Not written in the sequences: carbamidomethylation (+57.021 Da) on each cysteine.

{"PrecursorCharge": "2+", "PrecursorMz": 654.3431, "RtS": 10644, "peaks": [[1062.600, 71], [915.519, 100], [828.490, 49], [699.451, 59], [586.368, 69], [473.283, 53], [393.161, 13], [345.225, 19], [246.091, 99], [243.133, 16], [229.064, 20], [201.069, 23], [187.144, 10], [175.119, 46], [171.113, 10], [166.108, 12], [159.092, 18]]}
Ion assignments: 175.119 [y1 +R], 345.225 [y3 +AV], 473.283 [y4 +Q], 586.368 [y5 +I], 699.451 [y6 +L], 828.490 [y7 +E], 915.519 [y8 +S], 1062.600 [y9 +F], 246.091 [b2 +MN], 393.161 [b3 +F], 229.064 [b2-NH3], 171.113 [int AV], 243.133 [int EL]
Sequences that fit:
1) MNFSELIQAVR: 99%
Mass error: +1.0 ppm | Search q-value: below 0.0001 | Protein: Acyl-CoA thioesterase II (PA2871, Q9HZX5) | Organism: Pseudomonas aeruginosa | Residues the ladder does not order: M1-N2, A9-V10

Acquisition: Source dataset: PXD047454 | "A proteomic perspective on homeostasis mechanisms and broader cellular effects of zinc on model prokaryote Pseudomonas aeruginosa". The sample analysed here came from Pseudomonas aeruginosa PAO1. The sample: material: cells; medium: M9 minimal medium; time: 16 h (mid-log phase). Digestion enzyme: trypsin. MS/MS acquired on Q Exactive.